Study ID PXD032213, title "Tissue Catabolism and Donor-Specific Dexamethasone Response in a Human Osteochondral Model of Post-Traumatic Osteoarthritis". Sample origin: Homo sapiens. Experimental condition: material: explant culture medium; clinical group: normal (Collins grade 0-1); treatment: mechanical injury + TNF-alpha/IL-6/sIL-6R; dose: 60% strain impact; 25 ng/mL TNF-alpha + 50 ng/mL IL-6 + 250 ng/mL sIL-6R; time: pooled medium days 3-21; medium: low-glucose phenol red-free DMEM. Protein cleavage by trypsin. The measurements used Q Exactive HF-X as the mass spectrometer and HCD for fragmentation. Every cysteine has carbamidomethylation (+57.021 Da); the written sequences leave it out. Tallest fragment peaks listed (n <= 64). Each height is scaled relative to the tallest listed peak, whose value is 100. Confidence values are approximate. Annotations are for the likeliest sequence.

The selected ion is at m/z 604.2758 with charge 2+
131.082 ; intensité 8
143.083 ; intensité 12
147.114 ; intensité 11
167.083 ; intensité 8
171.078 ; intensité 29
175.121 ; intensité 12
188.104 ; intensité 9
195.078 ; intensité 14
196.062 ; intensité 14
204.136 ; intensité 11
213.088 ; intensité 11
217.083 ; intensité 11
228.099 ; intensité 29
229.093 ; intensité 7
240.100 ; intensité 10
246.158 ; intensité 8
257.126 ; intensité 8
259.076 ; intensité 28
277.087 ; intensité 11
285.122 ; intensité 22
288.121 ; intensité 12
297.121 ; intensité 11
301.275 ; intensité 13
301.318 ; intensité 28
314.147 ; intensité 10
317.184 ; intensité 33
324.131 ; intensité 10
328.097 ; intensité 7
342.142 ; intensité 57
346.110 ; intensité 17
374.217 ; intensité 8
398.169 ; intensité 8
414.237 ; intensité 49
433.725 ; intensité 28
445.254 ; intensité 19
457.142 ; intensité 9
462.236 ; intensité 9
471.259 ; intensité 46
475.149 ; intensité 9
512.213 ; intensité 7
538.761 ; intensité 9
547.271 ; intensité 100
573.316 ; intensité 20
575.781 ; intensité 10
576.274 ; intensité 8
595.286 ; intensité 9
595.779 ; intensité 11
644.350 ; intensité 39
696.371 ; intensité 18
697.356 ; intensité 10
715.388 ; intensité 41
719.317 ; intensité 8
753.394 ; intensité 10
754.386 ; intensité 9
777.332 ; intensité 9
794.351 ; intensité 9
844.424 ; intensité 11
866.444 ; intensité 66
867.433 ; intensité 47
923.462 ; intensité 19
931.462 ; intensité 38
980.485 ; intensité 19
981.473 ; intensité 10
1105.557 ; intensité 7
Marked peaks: 175.121: y1+; 246.158: y2+; 374.217: y3+; 445.254: y4+; 573.316: y5+; 644.350: y6+; 715.388: y7+; 844.424: y8+; 931.462: y9+; 277.087: b2+; 213.088: b2-CH4SO+; 259.076: b2-H2O+; 346.110: b3-H2O+; 475.149: b4-H2O+; 288.121: internal-SEA
Leading candidate: EM[+15.9949]SEAAQAQAR
Assignment confidence: secure
PTMs: oxidation on M2 | Elemental formula: C46H78N16O20S | Precursor error: +5.9 ppm | Backbone bonds with an ion: 9 of 10 | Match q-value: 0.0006 | From protein: Cartilage intermediate layer protein 2 (CILP2, Q8IUL8) | Residues the ladder does not order: E1-M2